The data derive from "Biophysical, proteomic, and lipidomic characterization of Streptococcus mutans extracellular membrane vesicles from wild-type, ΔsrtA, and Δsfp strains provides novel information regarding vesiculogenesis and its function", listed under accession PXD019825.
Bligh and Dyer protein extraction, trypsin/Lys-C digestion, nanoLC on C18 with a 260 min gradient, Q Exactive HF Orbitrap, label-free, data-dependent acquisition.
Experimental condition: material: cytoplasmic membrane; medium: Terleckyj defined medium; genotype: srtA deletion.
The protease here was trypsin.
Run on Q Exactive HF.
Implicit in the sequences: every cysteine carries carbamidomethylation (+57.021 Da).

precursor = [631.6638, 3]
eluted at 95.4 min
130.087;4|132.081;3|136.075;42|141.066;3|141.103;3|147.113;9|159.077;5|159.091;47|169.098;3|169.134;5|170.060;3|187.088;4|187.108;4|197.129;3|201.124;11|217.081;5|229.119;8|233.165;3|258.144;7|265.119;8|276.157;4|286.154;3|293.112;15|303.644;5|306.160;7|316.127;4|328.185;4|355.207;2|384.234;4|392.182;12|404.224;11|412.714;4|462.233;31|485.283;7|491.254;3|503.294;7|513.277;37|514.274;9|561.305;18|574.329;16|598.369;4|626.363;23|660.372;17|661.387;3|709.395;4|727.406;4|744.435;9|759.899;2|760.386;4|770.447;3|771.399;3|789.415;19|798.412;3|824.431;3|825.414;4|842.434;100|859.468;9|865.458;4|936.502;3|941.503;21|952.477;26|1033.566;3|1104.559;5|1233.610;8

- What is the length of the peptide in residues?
  16 residues in total.

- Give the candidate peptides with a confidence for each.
  RGLGELTDVYEVVWEK - near certain, 99%

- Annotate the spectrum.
  b(8) at 842.43; imm W at 159.09; imm Y at 136.08; b(5) at 513.28; y(3) at 462.23; y(7) at 952.48; b(6) at 626.36; b(9) at 941.50; y(6) at 789.42; y(4) at 561.31; y(5) at 660.37; internal-YE at 293.11; internal-VYE at 392.18; internal-EV-CO at 201.12; y(1) at 147.11; internal-YE-CO at 265.12; internal-EV at 229.12; b(11) at 1233.61; a(5) at 485.28; y(2)-H2O at 258.14; b(10) at 1104.56; internal-TD at 217.08; internal-EVV at 328.19; y(2) at 276.16; b(7) at 727.41; y(1)-NH3 at 130.09; b(8)-NH3 at 825.41; b(4) at 384.23; internal-WE at 316.13; b(7)-H2O at 709.40; a(6) at 598.37; b(8)-H2O++ at 412.71; internal-VW at 286.15; y(6)-H2O at 771.40; b(8)-H2O at 824.43; b(7)-H2O++ at 355.21